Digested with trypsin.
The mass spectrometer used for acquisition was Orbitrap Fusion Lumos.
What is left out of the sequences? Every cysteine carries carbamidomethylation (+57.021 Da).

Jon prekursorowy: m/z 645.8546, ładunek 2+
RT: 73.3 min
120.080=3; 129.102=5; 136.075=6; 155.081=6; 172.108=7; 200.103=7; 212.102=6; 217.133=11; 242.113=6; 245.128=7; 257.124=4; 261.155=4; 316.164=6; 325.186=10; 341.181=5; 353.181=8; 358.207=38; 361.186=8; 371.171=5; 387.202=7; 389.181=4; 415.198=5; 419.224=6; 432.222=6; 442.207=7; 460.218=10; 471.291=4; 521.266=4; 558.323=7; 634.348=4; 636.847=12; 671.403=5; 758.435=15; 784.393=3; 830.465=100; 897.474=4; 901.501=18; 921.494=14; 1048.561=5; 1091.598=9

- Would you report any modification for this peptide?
  No, there is none to report.

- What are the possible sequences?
  QAGLYSISLPNK
Confidence: high, 99%

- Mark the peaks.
  129.102: y1-H2O; 136.075: imm(Y); 172.108: a2; 200.103: b2; 257.124: b3; 261.155: y2; 325.186: int. LPN; 341.181: y3-NH3; 353.181: b4-NH3; 358.207: y3; 471.291: y4; 558.323: y5; 636.847: parent-H2O++; 671.403: y6; 758.435: y7; 921.494: y8; 1091.598: y10

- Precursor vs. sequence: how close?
  Taking 645.8563 as the calculated m/z, the error equals -2.6 ppm.